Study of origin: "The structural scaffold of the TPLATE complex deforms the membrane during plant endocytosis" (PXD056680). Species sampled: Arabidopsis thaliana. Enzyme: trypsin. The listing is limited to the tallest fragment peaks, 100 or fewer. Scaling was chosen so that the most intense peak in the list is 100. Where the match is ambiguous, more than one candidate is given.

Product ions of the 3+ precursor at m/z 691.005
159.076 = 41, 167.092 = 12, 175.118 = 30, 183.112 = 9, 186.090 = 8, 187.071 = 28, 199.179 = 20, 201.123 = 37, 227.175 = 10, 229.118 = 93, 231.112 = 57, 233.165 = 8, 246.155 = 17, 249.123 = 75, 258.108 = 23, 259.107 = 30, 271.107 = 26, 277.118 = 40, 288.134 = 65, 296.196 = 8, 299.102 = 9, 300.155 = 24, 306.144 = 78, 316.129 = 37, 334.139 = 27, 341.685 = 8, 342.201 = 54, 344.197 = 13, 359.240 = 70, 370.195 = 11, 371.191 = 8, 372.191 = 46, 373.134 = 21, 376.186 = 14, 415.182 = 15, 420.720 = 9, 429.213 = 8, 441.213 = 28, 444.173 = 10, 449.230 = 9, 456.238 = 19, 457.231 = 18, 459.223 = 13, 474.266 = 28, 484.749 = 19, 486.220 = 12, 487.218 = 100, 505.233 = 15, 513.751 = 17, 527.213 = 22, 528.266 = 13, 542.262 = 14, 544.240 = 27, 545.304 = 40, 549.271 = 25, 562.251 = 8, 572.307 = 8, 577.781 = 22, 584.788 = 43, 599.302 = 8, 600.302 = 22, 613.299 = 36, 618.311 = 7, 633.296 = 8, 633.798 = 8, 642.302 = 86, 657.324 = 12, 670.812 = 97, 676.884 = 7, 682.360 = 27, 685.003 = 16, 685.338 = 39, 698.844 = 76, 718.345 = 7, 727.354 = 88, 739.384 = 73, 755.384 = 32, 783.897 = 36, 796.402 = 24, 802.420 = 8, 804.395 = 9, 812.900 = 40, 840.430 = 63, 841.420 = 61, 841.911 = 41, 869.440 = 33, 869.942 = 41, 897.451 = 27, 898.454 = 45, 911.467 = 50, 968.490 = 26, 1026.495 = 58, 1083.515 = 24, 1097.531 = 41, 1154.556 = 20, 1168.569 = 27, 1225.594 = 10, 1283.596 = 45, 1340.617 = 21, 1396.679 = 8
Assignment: E[+57.0215]FLDLIDAADATGHADIAR
ID confidence: 0.70
Alternative assignments: [+57.0215]-EFLDLIDAADATGHADIAR (prob. 0.15)
Positional isomers that this scan does not fully resolve.
Neutral mass: 2069.993 Da
Interpreted peaks, taking the likeliest candidate: 175.118 is y1 | 246.155 is y2 | 359.240 is y3 | 474.266 is y4 | 545.304 is y5 | 682.360 is y6 | 341.685 is y6^2+ | 739.384 is y7 | 370.195 is y7^2+ | 840.430 is y8 | 420.720 is y8^2+ | 911.467 is y9 | 456.238 is y9^2+ | 1026.495 is y10 | 513.751 is y10^2+ | 1097.531 is y11 | 549.271 is y11^2+ | 1168.569 is y12 | 584.788 is y12^2+ | 1283.596 is y13 | 642.302 is y13^2+ | 1396.679 is y14 | 698.844 is y14^2+ | 755.384 is y15^2+ | 812.900 is y16^2+ | 869.440 is y17^2+ | 334.139 is b2 | 562.251 is b4 | 505.233 is y10-17^2+ | 633.296 is y13-18^2+ | 316.129 is b2-18 | 429.213 is b3-18 | 544.240 is b4-18 | 657.324 is b5-18 | 159.076 is a1 | 306.144 is a2 | 685.003 is precursor-18^3+ | 187.071 is internal DA | 199.179 is internal LI-28 | 201.123 is internal LD-28 | 227.175 is internal LI | 229.118 is internal LD | 258.108 is internal DAA | 300.155 is internal IDA | 342.201 is internal LDL | 371.191 is internal IDAA | 373.134 is internal DAAD | 376.186 is internal FLD | 457.231 is internal DLID | 633.798 is y13-18^2+ iso1 | 685.338 is precursor-18^3+ iso1 | 869.942 is y17^2+ iso1